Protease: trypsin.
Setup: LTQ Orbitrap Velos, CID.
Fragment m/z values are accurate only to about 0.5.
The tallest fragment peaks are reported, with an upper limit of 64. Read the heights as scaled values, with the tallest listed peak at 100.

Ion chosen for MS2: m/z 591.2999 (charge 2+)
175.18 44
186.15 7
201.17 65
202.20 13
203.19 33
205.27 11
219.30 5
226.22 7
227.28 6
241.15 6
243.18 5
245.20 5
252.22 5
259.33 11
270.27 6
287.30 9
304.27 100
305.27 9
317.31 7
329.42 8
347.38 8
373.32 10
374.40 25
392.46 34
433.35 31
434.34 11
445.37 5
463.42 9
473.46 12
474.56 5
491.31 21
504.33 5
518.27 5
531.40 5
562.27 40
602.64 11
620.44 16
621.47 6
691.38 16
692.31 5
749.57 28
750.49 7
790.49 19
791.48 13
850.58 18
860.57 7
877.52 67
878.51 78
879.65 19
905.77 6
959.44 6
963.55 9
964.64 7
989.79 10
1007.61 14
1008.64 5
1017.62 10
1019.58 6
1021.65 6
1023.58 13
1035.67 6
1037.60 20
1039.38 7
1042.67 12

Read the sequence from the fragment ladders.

A neutral mass of 1180.585 Da follows from the precursor at m/z 591.2999 with charge 2+.

y series | from C-terminus | start H2O + H+ (19.018):
y1 175.18: +156.16 = R
y2 304.27: +129.09 = E
y3 433.35: +129.08 = E
y4 562.27: +128.92 = E
y5 691.38: +129.11 = E
y6 790.49: +99.11 = V
Subtract the last y ion from the whole peptide (MH+): 391.10 = S with the terminal +304.21

b ions in order from the N-terminus, measured from a proton (1.007):
b1 392.46: +391.45 = S with the terminal +304.21
b2 491.31: +98.85 = V
b3 620.44: +129.13 = E
b4 749.57: +129.13 = E
b5 878.51: +128.94 = E
b6 1007.61: +129.10 = E
Delta (MH+ - H2O - last b): 155.97 = R

The matched sequence, (itraq8)-SVEEEER, has a theoretical mass of 1180.588 Da.

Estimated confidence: 99%
Identified fragments: 304.27 [y2] | 878.51 [b5] | 175.18 [y1] | 562.27 [y4] | 392.46 [b1] | 433.35 [y3] | 749.57 [b4] | 491.31 [b2] | 879.65 [b5 13C] | 790.49 [y6] | 850.58 [a5] | 620.44 [b3] | 691.38 [y5] | 1007.61 [b6] | 473.46 [b2-H2O] | 434.34 [y3 13C] | 463.42 [a2] | 287.30 [y2-NH3] | 860.57 [b5-H2O] | 750.49 [b4 13C] | 621.47 [b3 13C] | 692.31 [y5 13C] | 1008.64 [b6 13C] | 474.56 [b2-H2O 13C]